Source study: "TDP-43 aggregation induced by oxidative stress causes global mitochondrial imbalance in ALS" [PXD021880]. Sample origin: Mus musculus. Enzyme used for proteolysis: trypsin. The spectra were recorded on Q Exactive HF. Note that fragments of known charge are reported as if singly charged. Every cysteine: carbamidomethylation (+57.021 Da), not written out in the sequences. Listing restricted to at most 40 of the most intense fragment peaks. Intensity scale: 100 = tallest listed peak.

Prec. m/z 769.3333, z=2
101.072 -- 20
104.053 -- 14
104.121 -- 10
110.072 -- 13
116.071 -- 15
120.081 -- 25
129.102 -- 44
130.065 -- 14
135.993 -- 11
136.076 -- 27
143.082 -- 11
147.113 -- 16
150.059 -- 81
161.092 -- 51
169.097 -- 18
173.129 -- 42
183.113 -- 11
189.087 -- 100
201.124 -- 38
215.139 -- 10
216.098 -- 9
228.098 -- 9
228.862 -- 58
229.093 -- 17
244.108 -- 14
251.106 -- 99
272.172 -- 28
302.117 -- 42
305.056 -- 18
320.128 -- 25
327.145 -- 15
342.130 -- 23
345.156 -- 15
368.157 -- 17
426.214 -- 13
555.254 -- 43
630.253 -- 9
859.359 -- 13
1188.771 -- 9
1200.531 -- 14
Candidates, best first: {"ETHFDTQNNISTM": "99%"}
Calculated monoisotopic mass: 1536.6515 Da; Precursor error: +0.4 ppm; Intensity explained: 31%; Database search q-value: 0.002; From protein: ATP-dependent DNA/RNA helicase DHX36 (Dhx36, Q8VHK9); Location: 567-579; Protein's organism: Mus musculus; Neutral mass: 1536.652 Da
Fragment matches: immonium Q at 101.07, immonium M at 104.05, immonium H at 110.07, immonium F at 120.08, y1+ at 150.06, y2+ at 251.11, y3-H2O+ at 320.13, b3+ at 368.16, b5+ at 630.25, b7+ at 859.36, b10+ at 1200.53